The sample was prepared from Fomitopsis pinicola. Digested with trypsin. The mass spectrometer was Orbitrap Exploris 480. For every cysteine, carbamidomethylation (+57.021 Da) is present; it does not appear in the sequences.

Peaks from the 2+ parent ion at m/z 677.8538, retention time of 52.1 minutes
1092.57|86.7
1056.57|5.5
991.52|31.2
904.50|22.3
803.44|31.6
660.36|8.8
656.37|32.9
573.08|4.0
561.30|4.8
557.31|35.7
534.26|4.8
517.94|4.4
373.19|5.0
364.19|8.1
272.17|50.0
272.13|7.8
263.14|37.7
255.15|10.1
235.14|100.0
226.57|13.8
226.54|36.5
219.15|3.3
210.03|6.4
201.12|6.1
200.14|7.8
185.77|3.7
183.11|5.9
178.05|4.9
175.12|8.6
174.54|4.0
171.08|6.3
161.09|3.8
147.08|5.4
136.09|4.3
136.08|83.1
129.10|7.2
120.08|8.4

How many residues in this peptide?
Peptide length = 12 residues.

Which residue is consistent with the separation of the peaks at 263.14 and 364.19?
Between the peaks lies a gap of 101.05, matching threonine (T), for which the residue mass is 101.05.

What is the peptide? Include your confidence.
YVTSTFVGVEPR - 99%

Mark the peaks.
175.12 y1+ +R
272.17 y2+ +P
557.31 y5+ +GVE
656.37 y6+ +V
803.44 y7+ +F
904.50 y8+ +T
991.52 y9+ +S
1092.57 y10+ +T
263.14 b2+ +YV
364.19 b3+ +T
255.15 y2-NH3+
534.26 b5-H2O+
235.14 a2+
183.11 int. VT-H2O
201.12 int. VT
120.08 imm(F)
136.08 imm(Y)

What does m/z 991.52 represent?
The ion at m/z 991.52 is y9+, corresponding to the last 9 residues (STFVGVEPR), charge 1+.